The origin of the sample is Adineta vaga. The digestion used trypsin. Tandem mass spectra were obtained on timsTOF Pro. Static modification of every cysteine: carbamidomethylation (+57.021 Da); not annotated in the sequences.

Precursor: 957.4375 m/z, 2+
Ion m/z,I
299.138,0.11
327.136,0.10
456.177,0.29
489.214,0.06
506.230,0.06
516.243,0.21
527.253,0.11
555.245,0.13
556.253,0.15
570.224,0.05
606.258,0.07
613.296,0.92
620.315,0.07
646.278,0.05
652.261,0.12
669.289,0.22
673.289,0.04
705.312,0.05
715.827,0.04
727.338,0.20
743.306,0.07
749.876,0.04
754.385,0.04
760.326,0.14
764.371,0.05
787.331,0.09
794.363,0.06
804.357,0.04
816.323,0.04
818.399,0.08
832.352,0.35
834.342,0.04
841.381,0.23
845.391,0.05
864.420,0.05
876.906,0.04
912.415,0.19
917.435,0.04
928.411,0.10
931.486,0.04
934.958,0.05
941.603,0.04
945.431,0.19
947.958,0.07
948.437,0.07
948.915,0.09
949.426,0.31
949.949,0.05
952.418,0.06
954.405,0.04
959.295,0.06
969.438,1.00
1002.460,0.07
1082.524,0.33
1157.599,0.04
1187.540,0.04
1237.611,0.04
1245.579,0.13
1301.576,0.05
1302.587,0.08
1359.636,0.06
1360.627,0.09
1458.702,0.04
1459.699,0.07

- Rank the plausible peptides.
  1) YYEVNYLGANNPPEDR [confident, 99%]

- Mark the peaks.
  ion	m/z
a2	299.138
b2	327.136
b3	456.177
y4	516.243
a4	527.253
b4	555.245
y5	613.296
b5-NH3	652.261
b5	669.289
y6	727.338
a6	804.357
b6	832.352
y7	841.381
y8	912.415
a7	917.435
b7-NH3	928.411
b7	945.431
precursor-H2O^2	948.437
precursor-NH3^2	948.915
y9-NH3	952.418
y9	969.438
b8	1002.460
y10	1082.524
b10	1187.540
y11	1245.579
b11	1301.576
b11 13C	1302.587
y12	1359.636
y13	1458.702
y13 13C	1459.699

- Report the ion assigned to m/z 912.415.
  Peak m/z 912.415 -> y8: the last 8 residues (ANNPPEDR), charge 1+.